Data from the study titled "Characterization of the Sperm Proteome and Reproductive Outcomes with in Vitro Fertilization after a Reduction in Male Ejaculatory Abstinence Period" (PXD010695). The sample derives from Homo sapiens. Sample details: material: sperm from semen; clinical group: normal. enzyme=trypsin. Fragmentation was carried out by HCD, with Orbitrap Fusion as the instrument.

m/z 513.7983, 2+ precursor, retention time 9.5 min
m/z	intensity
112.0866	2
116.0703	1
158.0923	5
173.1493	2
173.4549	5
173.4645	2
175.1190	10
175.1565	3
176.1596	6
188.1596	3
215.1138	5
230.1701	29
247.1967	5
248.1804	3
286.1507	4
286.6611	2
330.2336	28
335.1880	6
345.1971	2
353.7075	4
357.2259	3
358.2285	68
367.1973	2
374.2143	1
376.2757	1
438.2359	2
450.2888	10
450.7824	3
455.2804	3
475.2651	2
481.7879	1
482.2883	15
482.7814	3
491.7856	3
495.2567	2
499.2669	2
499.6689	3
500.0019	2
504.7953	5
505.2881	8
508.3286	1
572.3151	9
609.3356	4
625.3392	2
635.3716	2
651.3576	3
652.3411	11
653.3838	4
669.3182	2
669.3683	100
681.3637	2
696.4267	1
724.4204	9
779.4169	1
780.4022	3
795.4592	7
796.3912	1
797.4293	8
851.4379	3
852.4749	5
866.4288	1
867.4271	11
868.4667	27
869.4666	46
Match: [+229.1629]-QPPTAAGR
Assignment confidence: 99%
Mods: a TMT 6/10/11-plex tag on the N-terminus; Elemental formula: C41[13C]4H76N13[15N]O13; Monoisotopic mass: 1025.5821 Da; Precursor error: -0.0 ppm; Intensity explained: 64%; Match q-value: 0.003; Organism: Homo sapiens; Residues the ladder does not order: none
Explained peaks: 112.09 (immonium R-NH3); 158.09 (y1-NH3); 175.12 (y1); 215.11 (y2-NH3); 230.17 (intact tag); 286.15 (y3-NH3); 286.66 (y6^2); 330.23 (a1); 335.19 (y7^2); 358.23 (b1); 367.20 (int PPTA); 374.21 (y4); 438.24 (int PPTAA); 455.28 (b2); 475.27 (y5); 495.26 (int PPTAAG); 504.80 (prec-H2O^2); 505.29 (prec-NH3^2); 572.32 (y6); 635.37 (b4-H2O); 651.36 (y7-H2O); 652.34 (y7-NH3); 653.38 (b4); 669.37 (y7); 696.43 (a5); 724.42 (b5); 795.46 (b6); 852.47 (b7)